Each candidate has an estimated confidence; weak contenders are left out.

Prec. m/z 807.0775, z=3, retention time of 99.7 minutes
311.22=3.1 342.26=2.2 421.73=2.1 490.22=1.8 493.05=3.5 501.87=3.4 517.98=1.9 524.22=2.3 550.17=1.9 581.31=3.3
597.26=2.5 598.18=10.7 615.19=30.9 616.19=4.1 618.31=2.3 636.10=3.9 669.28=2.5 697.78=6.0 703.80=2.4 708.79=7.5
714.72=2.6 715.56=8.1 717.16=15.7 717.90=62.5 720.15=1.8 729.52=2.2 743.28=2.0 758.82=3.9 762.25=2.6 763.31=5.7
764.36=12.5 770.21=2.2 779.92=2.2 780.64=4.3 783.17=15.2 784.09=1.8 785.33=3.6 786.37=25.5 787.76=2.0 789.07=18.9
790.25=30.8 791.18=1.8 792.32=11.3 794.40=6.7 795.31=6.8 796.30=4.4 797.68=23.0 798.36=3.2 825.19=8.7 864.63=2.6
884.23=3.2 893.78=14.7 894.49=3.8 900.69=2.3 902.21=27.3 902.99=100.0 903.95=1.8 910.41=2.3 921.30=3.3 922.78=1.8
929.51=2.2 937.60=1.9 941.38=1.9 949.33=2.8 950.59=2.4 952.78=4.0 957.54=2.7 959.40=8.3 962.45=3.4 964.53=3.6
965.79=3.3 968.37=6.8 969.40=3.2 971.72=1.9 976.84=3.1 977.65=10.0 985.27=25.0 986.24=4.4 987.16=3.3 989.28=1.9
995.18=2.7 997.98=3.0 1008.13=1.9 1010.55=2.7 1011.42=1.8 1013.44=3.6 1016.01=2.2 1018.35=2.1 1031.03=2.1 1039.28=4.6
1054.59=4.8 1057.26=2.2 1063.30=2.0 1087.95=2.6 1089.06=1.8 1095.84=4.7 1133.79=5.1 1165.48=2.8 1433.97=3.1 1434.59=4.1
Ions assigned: y3 +GTK(+6.02) 311.22, y8 884.23, y9 +E 1013.44, y12²⁺ +PNI 669.28, y13 +P 1434.59, y13²⁺ 717.90, y14²⁺ +C(+57.02) 797.68, y16²⁺ +PI 902.99, y17²⁺ +L 959.40, b5 615.19, b7 +PI 825.19, b8 +C(+57.02) 985.27, y14-H2O²⁺ 789.07, y16-H2O²⁺ 893.78, b5-H2O 597.26, b5-NH3 598.18, b5+i 616.19, b8+i 986.24
Best match: NNLC(+57.02)LPIC(+57.02)PPNIESMEILGTK(+6.02)
Confidence: near certain
Close rivals: nothing close
Chemical formula: C97[13C]6H173N27O33S3
Precursor mass error: +2.2 ppm
Matched intensity: 47%
Bond coverage: 8 of 20
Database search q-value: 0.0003
Protein: Lymphocyte antigen 6A-2/6E-1 (Ly6a, P05533)

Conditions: The material is from Mus musculus. Conditions of this sample: strain: TtT/GF; material: cultured cells; silac mix: vehicle (light) and SB431542 TGFβ receptor I inhibitor (heavy); fraction: fraction 5. enzyme=trypsin. Spectra from LTQ Orbitrap. Low-resolution MS/MS; allow 0.5 m/z on fragment masses.